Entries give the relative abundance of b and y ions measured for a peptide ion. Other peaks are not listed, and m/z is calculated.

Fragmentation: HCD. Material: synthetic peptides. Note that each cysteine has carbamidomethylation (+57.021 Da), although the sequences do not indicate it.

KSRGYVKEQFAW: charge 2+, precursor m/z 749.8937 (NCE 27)
[205.097,10] (y1);
[276.134,5] (y2);
[538.796,8] (b9^2);
[551.261,5] (y4);
[592.320,4] (b5);
[612.330,49] (b10^2);
[647.849,100] (b11^2);
[685.846,6] (y11^2);
[691.389,11] (b6);
[808.399,5] (y6);
[819.484,11] (b7);
[948.526,11] (b8);
[1076.585,9] (b9)

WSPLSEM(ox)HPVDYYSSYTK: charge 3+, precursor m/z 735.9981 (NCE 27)
[147.113,4] (y1);
[248.160,7] (y2);
[274.119,28] (b2);
[411.224,3] (y3);
[484.255,1] (b4);
[498.256,3] (y4);
[571.287,1] (b5);
[585.288,5] (y5);
[611.785,16] (y10^2);
[680.314,4] (y11^2);
[748.351,6] (y6);
[753.832,9] (y12^2);
[818.353,6] (y13^2);
[861.869,52] (y14^2);
[911.415,9] (y7);
[918.411,22] (y15^2);
[966.938,100] (y16^2);
[984.424,1] (b8);
[1010.454,22] (y17^2);
[1026.442,9] (y8);
[1125.510,4] (y9);
[1222.563,17] (y10);
[1359.622,3] (y11);
[1722.732,1] (y14)

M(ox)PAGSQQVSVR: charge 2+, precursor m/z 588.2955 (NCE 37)
[175.119,22] (y1);
[245.095,22] (b2);
[274.187,5] (y2);
[316.133,11] (b3);
[358.706,1] (y6^2);
[361.219,25] (y3);
[373.154,1] (b4);
[460.186,1] (b5);
[460.288,18] (y4);
[466.251,1] (y9^2);
[514.778,14] (y10^2);
[588.346,25] (y5);
[716.405,17] (y6);
[803.437,22] (y7);
[860.458,100] (y8);
[931.496,60] (y9);
[1028.548,28] (y10)